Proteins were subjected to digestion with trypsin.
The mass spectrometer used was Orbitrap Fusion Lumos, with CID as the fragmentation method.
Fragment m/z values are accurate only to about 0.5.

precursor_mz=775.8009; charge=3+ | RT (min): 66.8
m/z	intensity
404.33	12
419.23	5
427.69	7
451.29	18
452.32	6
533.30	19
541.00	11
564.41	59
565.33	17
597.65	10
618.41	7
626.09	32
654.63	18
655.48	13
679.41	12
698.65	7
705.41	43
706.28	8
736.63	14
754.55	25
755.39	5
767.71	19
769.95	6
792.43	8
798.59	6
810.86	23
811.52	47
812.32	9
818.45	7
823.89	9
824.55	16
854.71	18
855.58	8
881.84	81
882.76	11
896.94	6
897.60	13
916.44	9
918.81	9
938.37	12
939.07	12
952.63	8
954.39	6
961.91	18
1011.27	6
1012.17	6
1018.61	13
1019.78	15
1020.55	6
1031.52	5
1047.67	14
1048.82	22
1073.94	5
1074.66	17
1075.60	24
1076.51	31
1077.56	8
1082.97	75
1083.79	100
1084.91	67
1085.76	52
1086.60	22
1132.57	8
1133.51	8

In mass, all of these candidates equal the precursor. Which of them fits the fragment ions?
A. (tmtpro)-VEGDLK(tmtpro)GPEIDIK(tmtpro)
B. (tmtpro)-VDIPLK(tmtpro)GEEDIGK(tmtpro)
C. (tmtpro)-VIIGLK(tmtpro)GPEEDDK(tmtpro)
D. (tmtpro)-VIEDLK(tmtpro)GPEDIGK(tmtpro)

Final answer: A, (tmtpro)-VEGDLK(tmtpro)GPEIDIK(tmtpro).

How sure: 99%
Labelled peaks:
451.29: y1
564.41: y2
679.41: y3
792.43: y4
1018.61: y6
1075.60: y7
754.55: y8(2+)
810.86: y9(2+)
541.00: y9(3+)
896.94: y11(2+)
404.33: b1
533.30: b2
705.41: b4
818.45: b5
626.09: b6(2+)
654.63: b7(2+)
767.71: b9(2+)
823.89: b10(2+)
881.84: b11(2+)
938.37: b12(2+)
952.63: y12-18(2+)
452.32: y1 isotope
565.33: y2 isotope
706.28: b4 isotope